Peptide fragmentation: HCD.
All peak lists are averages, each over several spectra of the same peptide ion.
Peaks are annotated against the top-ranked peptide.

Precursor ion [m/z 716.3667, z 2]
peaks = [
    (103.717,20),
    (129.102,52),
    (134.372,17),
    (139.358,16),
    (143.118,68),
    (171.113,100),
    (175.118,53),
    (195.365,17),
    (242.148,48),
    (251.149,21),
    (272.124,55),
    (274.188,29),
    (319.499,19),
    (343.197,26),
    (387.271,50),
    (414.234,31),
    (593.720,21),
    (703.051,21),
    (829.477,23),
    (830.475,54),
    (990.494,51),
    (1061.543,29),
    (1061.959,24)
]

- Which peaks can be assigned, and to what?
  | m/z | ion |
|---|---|
| 143.118 | a2 |
| 171.113 | b2 |
| 175.118 | y1 |
| 242.148 | b3 |
| 272.124 | internal AEA |
| 274.188 | y2 |
| 387.271 | y3 |
| 830.475 | y8 |
| 990.494 | y9 |
| 1061.543 | y10 |

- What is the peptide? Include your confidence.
  AVAEAC(cam)GSQ(deam)AVIVR [almost certain]

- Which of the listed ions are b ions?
  b2 and b3.

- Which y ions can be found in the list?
  y1, y2, y3, y8, y9 and y10.